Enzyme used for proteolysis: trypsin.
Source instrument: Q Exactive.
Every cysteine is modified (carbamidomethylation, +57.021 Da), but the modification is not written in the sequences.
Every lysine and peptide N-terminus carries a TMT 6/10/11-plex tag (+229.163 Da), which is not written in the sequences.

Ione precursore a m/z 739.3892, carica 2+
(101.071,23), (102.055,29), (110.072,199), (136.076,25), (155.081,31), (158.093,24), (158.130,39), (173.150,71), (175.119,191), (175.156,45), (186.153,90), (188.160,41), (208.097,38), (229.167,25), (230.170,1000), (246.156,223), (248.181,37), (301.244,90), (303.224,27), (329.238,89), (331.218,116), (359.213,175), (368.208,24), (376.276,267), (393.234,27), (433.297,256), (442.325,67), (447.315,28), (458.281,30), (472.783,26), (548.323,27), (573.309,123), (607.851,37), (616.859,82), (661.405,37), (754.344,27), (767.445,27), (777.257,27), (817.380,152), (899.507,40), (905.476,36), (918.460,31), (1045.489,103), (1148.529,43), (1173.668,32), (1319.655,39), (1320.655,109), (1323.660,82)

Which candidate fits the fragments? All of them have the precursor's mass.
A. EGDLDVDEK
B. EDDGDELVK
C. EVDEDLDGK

(C)

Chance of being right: 99%
Ions assigned:
y1 376.28
y2 433.30
y3 548.32
y4 661.41
y6 905.48
b1 359.21
b2 458.28
b3 573.31
b5 817.38
b7 1045.49
a1 331.22
imm. E 102.06
whole tag 230.17